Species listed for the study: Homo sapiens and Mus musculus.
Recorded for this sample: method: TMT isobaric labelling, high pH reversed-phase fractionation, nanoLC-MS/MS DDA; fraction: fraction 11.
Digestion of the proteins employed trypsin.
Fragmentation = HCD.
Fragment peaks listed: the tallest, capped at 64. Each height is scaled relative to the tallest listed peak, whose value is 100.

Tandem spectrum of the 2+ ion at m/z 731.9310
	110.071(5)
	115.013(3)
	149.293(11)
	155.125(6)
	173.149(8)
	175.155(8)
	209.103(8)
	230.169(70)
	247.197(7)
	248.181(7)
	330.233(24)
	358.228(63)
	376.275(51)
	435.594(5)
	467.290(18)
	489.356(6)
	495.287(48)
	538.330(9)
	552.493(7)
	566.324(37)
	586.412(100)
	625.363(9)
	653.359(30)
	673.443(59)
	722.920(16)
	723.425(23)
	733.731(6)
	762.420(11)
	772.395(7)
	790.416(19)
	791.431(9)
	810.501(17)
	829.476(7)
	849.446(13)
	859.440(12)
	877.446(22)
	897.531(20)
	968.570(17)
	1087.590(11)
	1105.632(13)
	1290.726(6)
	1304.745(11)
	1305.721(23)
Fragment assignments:
ion	m/z
y1	376.275
y2	489.356
y3	586.412
y4	673.443
y5	810.501
y6	897.531
y7	968.570
y8	1105.632
b1	358.228
b2	495.287
b3	566.324
b4	653.359
b5	790.416
b6	877.446
b8	1087.590
b6-18	859.440
a1	330.233
a2	467.290
a3	538.330
a4	625.363
a5	762.420
a6	849.446
parent-18^2	722.920
int. HA	209.103
imm H	110.071
whole tag	230.169
parent-18^2 M+1	723.425
Top hit: (tmt)-QHASHSPIK(tmt) (confidence 99%)
Mods: a TMT 6/10/11-plex tag on the N-terminus and a TMT 6/10/11-plex tag on K9
Intensity explained: 85%
Bonds covered: 8 of 8
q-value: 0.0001
Source protein: Ephrin-A3 (Efna3, O08545)